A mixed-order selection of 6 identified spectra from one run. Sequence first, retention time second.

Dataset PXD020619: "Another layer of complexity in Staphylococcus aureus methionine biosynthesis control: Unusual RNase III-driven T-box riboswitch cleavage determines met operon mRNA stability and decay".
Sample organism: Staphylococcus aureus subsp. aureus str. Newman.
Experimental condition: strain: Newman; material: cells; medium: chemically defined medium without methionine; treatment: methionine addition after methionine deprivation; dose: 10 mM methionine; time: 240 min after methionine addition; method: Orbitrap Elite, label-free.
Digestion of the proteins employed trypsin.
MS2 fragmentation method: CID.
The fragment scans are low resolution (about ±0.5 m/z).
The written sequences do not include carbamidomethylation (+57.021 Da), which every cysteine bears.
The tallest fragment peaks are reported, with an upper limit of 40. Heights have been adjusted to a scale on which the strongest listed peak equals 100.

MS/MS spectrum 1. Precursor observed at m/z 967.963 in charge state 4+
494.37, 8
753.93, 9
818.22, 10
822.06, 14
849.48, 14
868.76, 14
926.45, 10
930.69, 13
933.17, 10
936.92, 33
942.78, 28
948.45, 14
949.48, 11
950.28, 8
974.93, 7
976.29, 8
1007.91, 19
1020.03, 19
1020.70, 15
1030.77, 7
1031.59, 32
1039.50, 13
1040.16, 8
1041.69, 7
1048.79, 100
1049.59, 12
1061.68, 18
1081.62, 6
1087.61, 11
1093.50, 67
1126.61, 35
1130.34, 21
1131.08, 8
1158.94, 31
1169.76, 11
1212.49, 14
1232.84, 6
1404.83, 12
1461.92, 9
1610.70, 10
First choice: YAEEVGEAVIDDDFGYGSTDTGNVSHVVPTIHPHIK - 0.99
Peak annotations: 494.37 y4, 942.78 y8, 1041.69 y9, 818.22 y15 2+, 868.76 y16 2+, 926.45 y17 2+, 1020.03 y19 2+, 1048.79 y20 2+, 1130.34 y21 2+, 753.93 y21 3+, 1158.94 y22 2+, 822.06 y23 3+, 1404.83 y26 2+, 936.92 y26 3+, 974.93 y27 3+, 1007.91 y28 3+, 1031.59 y29 3+, 1093.50 y31 3+, 1126.61 y32 3+, 1212.49 y34 3+, 849.48 b8, 948.45 b9, 1061.68 b10, 1610.70 b15, 949.48 b9 iso1
RT (min): 99.4

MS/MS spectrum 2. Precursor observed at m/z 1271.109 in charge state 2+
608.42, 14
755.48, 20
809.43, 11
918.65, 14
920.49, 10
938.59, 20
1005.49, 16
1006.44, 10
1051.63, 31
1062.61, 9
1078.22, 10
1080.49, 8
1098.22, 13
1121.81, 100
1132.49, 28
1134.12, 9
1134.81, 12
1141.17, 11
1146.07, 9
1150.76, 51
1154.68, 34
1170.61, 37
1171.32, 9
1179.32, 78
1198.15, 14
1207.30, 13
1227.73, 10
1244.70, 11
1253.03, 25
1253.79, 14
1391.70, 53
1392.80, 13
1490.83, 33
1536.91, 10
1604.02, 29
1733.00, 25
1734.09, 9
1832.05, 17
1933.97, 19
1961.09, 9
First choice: SPDSGHEVELVKEESYFFNISK - 0.99
Peak annotations: 608.42 y5, 755.48 y6, 918.65 y7, 1005.49 y8, 1134.81 y9, 1391.70 y11, 1490.83 y12, 1604.02 y13, 1733.00 y14, 1832.05 y15, 1961.09 y16, 1078.22 y18 2+, 1121.81 y19 2+, 1179.32 y20 2+, 1227.73 y21 2+, 809.43 b8, 938.59 b9, 1051.63 b10, 1150.76 b11, 1536.91 b14, 1933.97 b17, 1098.22 b19 2+, 1154.68 b20 2+, 1198.15 b21 2+, 920.49 b9-H2O, 1132.49 b11-H2O, 1006.44 y8 iso1, 1392.80 y11 iso1, 1734.09 y14 iso1
RT (min): 100.9

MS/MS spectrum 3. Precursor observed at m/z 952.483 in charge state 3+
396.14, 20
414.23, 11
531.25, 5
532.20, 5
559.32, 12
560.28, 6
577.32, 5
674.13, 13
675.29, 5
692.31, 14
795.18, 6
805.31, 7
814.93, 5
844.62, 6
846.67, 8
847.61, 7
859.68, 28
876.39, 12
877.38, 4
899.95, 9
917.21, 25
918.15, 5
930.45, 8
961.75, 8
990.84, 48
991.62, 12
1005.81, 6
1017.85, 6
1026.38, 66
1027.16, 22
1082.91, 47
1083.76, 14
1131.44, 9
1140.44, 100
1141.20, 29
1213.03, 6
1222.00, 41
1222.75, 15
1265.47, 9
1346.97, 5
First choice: (-17.03)-QTNSYDLAFDELEKEKDFLQVIVK - 0.99
Peak annotations: 846.67 y7, 961.75 y8, 1346.97 y11, 674.13 y11 2+, 795.18 y13 2+, 859.68 y14 2+, 917.21 y15 2+, 990.84 y16 2+, 1026.38 y17 2+, 1082.91 y18 2+, 1140.44 y19 2+, 1222.00 y20 2+, 814.93 y20 3+, 1265.47 y21 2+, 414.23 b4, 577.32 b5, 692.31 b6, 805.31 b7, 876.39 b8, 1005.81 b17 2+, 396.14 b4-H2O, 559.32 b5-H2O, 877.38 b8 iso1
RT (min): 146.6

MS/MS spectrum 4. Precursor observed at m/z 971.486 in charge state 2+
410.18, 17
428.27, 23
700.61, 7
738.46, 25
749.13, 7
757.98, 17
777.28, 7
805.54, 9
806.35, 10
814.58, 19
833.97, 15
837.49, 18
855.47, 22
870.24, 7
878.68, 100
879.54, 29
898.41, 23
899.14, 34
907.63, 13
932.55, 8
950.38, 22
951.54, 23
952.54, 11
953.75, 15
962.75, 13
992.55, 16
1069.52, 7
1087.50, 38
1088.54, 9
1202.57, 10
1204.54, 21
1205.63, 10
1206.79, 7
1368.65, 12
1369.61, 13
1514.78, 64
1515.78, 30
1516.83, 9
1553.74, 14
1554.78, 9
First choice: ADKLPSKDHPDYADLEK - 0.99
Peak annotations: 738.46 y6, 950.38 y8, 1087.50 y9, 1202.57 y10, 1514.78 y13, 757.98 y13 2+, 814.58 y14 2+, 878.68 y15 2+, 428.27 b4, 855.47 b8, 992.55 b9, 1204.54 b11, 1553.74 b14, 777.28 b14 2+, 833.97 b15 2+, 898.41 b16 2+, 932.55 y8-H2O, 1069.52 y9-H2O, 700.61 y12-H2O 2+, 749.13 y13-H2O 2+, 805.54 y14-H2O 2+, 410.18 b4-H2O, 837.49 b8-H2O, 962.75 prec-H2O 2+, 1088.54 y9 iso1, 1205.63 b11 iso1, 1515.78 y13 iso1, 1554.78 b14 iso1
RT (min): 34.1

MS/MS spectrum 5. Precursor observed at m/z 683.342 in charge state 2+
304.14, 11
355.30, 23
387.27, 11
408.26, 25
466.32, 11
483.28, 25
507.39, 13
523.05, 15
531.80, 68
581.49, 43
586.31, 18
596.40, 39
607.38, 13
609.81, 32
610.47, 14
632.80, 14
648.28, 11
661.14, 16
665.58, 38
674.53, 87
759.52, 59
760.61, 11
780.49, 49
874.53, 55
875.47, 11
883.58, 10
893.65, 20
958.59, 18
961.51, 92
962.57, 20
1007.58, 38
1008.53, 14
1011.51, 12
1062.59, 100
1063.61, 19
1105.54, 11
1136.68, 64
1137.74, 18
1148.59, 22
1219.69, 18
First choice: FGVTSDYLQHAK - 0.99
Peak annotations: 355.30 y3, 483.28 y4, 596.40 y5, 759.52 y6, 874.53 y7, 961.51 y8, 1062.59 y9, 531.80 y9 2+, 581.49 y10 2+, 609.81 y11 2+, 304.14 b3, 607.38 b6, 883.58 b8, 1011.51 b9, 1148.59 b10, 1219.69 b11, 466.32 y4-NH3, 523.05 y9-H2O 2+, 387.27 b4-H2O, 674.53 prec-H2O 2+, 760.61 y6 iso1, 875.47 y7 iso1, 962.57 y8 iso1, 1063.61 y9 iso1
RT (min): 52.6

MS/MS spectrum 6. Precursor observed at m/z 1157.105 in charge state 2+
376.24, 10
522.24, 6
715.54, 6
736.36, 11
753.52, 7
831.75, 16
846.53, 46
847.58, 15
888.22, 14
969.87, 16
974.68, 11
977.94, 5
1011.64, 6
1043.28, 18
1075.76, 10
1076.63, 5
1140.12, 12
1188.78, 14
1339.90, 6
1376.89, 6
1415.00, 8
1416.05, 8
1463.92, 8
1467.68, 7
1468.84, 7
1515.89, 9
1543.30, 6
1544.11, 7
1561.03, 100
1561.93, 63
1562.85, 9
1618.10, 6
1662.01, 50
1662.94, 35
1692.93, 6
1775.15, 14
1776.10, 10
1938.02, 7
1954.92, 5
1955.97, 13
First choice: NNFYITPSGMLTKPQFDLVK - 0.99
Peak annotations: 846.53 y7, 974.68 y8, 1075.76 y9, 1188.78 y10, 1376.89 y12, 1463.92 y13, 1561.03 y14, 1662.01 y15, 831.75 y15 2+, 1775.15 y16, 888.22 y16 2+, 969.87 y17 2+, 1043.28 y18 2+, 376.24 b3, 753.52 b6, 1339.90 b12, 1467.68 b13, 1692.93 b15, 1954.92 b17, 522.24 b4-NH3, 736.36 b6-NH3, 1938.02 b17-NH3, 847.58 y7 iso1, 1076.63 y9 iso1, 1468.84 b13 iso1, 1561.93 y14 iso1, 1662.94 y15 iso1, 1776.10 y16 iso1
RT (min): 107.0